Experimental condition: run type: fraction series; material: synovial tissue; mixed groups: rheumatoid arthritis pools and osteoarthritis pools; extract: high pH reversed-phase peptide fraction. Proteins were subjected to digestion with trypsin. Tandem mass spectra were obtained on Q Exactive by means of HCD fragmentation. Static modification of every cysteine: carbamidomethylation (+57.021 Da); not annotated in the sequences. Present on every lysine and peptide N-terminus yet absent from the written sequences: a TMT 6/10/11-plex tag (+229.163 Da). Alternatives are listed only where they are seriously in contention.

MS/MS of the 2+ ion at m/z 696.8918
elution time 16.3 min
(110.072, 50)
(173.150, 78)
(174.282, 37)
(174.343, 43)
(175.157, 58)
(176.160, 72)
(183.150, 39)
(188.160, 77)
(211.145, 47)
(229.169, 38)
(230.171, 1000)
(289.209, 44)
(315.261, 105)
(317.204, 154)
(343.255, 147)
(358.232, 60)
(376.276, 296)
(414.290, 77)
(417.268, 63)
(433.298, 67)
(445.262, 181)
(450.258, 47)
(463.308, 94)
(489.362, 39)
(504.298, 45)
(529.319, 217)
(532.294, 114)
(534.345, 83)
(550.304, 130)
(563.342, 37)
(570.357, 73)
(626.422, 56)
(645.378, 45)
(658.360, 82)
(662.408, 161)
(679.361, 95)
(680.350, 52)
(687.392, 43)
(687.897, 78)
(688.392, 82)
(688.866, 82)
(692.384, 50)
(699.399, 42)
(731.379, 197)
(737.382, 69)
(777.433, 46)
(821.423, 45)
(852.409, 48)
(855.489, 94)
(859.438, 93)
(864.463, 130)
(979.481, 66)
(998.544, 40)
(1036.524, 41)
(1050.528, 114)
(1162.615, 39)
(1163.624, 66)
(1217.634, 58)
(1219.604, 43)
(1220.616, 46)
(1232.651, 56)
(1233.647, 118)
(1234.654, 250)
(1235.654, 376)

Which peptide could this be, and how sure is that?
1. LADSDQASK (confident)

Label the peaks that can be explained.
230.171 is tag ion, 376.276 is y_1, 529.319 is b_3, 731.379 is b_5, 662.408 is y_4, 343.255 is b_1, 864.463 is y_6, 1050.528 is y_8, 315.261 is a_1, 463.308 is y_2, 859.438 is b_6, 534.345 is y_3, 414.290 is b_2, 777.433 is y_5, 645.378 is y_4-NH3